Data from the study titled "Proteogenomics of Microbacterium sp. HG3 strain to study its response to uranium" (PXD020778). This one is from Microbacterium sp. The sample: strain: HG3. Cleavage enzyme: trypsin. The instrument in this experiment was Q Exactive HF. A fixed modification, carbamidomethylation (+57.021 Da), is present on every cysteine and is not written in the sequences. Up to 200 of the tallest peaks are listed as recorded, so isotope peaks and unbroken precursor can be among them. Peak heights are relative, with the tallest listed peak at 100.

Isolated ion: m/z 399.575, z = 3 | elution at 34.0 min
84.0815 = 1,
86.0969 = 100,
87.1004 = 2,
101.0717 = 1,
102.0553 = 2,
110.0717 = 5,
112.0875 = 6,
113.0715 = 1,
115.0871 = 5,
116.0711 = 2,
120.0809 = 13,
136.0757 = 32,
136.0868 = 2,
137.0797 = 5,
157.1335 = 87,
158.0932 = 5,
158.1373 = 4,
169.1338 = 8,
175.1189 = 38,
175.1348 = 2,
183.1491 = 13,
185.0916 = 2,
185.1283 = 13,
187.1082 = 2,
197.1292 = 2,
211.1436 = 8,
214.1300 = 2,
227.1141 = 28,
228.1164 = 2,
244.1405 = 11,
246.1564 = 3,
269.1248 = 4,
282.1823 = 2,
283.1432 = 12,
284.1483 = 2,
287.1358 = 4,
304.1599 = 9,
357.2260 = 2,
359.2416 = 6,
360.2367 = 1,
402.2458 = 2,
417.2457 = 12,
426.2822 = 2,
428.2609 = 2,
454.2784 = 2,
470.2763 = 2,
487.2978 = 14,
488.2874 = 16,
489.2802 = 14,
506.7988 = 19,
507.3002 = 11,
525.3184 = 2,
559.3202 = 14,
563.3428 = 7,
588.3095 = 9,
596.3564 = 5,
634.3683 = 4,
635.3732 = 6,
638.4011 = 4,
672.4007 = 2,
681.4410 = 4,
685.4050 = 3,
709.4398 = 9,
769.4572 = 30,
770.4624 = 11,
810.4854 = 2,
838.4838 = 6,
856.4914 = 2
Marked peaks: 175.1189 (y1 +R); 304.1599 (y2 +E); 417.2457 (y3 +L); 488.2874 (y4 +A); 559.3202 (y5 +A); 672.4007 (y6 +L); 769.4572 (y7 +P); 506.7988 (y9^2 +SR); 563.3428 (y10^2 +L); 185.1283 (b2 +AL); 428.2609 (b4 +SR); 525.3184 (b5 +P); 638.4011 (b6 +L); 709.4398 (b7 +A); 158.0932 (y1-NH3); 287.1358 (y2-NH3); 470.2763 (y4-H2O); 454.2784 (y8-H2O^2); 157.1335 (a2); 681.4410 (a7); 183.1491 (int. PL-CO); 211.1436 (int. PL); 244.1405 (int. SR); 282.1823 (int. PLA); 357.2260 (int. LSR); 86.0969 (Imm-L/I); 102.0553 (Imm-E); 112.0875 (Imm-R-NH3); 87.1004 (Imm-L/I isotope); 158.1373 (a2 isotope); 507.3002 (y9^2 isotope); 770.4624 (y7 isotope)
Proposed sequence: ALSRPLAALER (firm)
Modified residues: none; Elemental formula: C52H93N17O15; Intensity explained: 69%; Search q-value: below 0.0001; Order taken from the database: S3-R4